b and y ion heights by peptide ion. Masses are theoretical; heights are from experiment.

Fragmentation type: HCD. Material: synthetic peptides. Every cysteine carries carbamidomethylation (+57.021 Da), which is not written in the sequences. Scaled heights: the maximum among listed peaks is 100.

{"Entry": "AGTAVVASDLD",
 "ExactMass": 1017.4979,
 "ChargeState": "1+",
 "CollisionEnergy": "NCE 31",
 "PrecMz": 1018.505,
 "moz": [400.219,301.151,499.287,570.325,230.114,247.129,772.384,619.293,449.188,657.357],
 "height": [100,56,40,16,11,10,9,8,6,6],
 "ion": ["b5","b4","b6","b7","b3","y2","b9","y6","y4","b8"]}

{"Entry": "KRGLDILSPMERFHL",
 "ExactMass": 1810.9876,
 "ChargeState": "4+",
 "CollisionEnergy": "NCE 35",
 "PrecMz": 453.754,
 "moz": [465.237,508.753,570.336,285.672,683.420,832.413,929.466,342.214,132.102,701.373,565.295,269.161,455.309,572.330,1016.498,698.890,416.710,398.756,414.229,442.272,228.158,310.494,772.424,796.504,416.229,679.350,883.536,285.203,561.971],
 "height": [100,65,57,37,25,23,20,16,14,14,13,10,9,9,8,7,6,5,4,4,3,3,3,3,2,2,2,1,1],
 "ion": ["y7++","y8++","b5","b5++","b6","y6","y7","b6++","y1","y5","y9++","y2","b4","y4","y8","b12++","y6++","b7++","b11+++","b8++","b4++","y7+++","b13++","b7","y3","y11++","b8","b2","y14+++"]}

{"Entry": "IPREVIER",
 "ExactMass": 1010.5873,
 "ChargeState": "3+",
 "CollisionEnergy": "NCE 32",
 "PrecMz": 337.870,
 "moz": [449.759,175.119,645.357,595.356,401.233,516.314,304.162,417.246,496.288],
 "height": [100,27,17,9,8,8,7,6,1],
 "ion": ["y7++","y1","y5","b5","y6++","y4","y2","y3","b4"]}

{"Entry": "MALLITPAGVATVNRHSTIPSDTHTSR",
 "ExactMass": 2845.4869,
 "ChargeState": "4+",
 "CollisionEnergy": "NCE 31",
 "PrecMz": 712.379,
 "moz": [735.377,316.169,769.060,203.085,900.417,1102.562,940.472,1018.517,429.253,904.954,1054.036,450.712,601.305,1153.086,990.006,806.754,854.430,679.347,804.896,175.119,803.364,542.337,844.449,1013.501,1201.581,703.026,1114.549,1209.628,363.199,627.317,643.385,716.332,747.874],
 "height": [100,57,57,48,48,47,45,26,24,19,18,17,17,12,9,8,8,6,6,5,5,4,4,4,4,3,3,3,2,2,2,2,1],
 "ion": ["y21+++","b3","y22+++","b2","y8","y21++","y17++","y19++","b4","y16++","y20++","y8++","y5","y22++","y18++","y23+++","y15++","y19+++","y14++","y1","y7","b5","y24+++","y9","y11","y20+++","y10","y23++","y3","y17+++","b6","y6","y13++"]}

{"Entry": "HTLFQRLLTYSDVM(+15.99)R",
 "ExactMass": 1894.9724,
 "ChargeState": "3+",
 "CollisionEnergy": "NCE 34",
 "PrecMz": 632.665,
 "moz": [239.114,175.119,879.964,829.440,627.325,421.223,211.115,738.386,772.898,505.301,623.282,887.393],
 "height": [100,83,67,58,42,33,25,25,25,8,8,8],
 "ion": ["b2","y1","y14++","y13++","b5","y3","y3++","b12++","y12++","b8++","y5","y7"]}

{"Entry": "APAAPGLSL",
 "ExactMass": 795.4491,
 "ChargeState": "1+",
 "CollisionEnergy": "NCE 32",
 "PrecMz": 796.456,
 "moz": [486.292,240.134,311.171,557.329,578.330,169.097,219.134,465.246,332.218,408.224,665.362,725.419,389.239],
 "height": [100,23,17,13,11,7,4,4,3,3,3,3,1],
 "ion": ["y5","b3","b4","y6","b7","b2","y2","b6","y3","b5","b8","y8","y4"]}

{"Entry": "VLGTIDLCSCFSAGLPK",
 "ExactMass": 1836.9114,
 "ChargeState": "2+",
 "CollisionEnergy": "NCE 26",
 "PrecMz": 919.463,
 "moz": [1354.613,1126.502,244.166,966.471,1239.586,1467.697,879.439,371.229,599.340,1625.766,813.387,213.160,869.929,147.113,414.271,1594.760,572.340,719.409,485.308,357.250,270.181,712.424,484.313,784.876,1481.676,734.352,1568.745],
 "height": [100,84,73,54,39,36,27,25,23,22,21,20,16,14,14,13,12,12,10,9,6,6,5,5,5,4,4],
 "ion": ["y12","y10","y2","y9","y11","y13","y8","b4","b6","y15","y15++","b2","y16++","y1","y4","b15","y6","y7","y5","y3","b3","b7","b5","y14++","b14","y13++","y14"]}

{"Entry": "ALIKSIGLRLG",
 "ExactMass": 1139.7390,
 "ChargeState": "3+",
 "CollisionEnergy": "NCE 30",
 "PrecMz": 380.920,
 "moz": [715.446,515.330,422.274,843.541,628.414,185.128,345.224,458.309,478.816,513.340,189.123,426.307],
 "height": [100,58,29,19,18,12,11,8,6,4,2,2],
 "ion": ["y7","y5","y8++","y8","y6","b2","y3","y4","y9++","b5","y2","b4"]}

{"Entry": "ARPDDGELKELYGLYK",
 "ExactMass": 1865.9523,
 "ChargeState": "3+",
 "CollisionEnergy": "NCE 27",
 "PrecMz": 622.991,
 "moz": [741.316,854.400,885.472,563.829,555.252,656.861,556.273,310.176,147.113,756.429,507.287,643.345,612.815,779.399,480.282,1013.567,714.374,820.414,228.146,440.225,722.857,860.931,612.274,694.346,982.495,371.162,423.260,427.704,491.751,1126.651,1111.538,306.640,322.176],
 "height": [100,75,71,58,51,50,42,38,36,35,34,32,26,26,18,18,17,17,16,16,16,13,12,9,9,6,4,3,3,3,2,1,1],
 "ion": ["b7","b8","y7","y9++","b5","y11++","b10++","y2","y1","y6","y8++","y5","b11++","b14++","y4","y8","y12++","y14++","b2","b4","b13++","b15++","b6","b12++","b9","b7++","y3","b8++","b9++","y9","b10","b6++","y5++"]}

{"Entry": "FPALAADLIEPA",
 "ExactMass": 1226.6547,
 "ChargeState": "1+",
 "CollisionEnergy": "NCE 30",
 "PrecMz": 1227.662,
 "moz": [686.351,799.435,500.287,316.166,912.504,429.250,571.324,1041.562,245.128,187.108,728.383],
 "height": [100,62,34,31,26,23,22,18,9,8,6],
 "ion": ["b7","b8","b5","b3","y9","b4","b6","b10","b2","y2","y7"]}

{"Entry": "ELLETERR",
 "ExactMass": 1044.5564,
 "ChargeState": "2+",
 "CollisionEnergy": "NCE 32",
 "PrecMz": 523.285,
 "moz": [175.119,458.764,243.134,331.220,402.222,281.159,871.452,690.353,803.437,561.310,356.218,345.680,485.261,460.263,586.308],
 "height": [100,95,85,51,48,40,33,21,20,19,11,9,7,4,4],
 "ion": ["y1","y7++","b2","y2","y6++","y4++","b7","y5","y6","y4","b3","y5++","b4","y3","b5"]}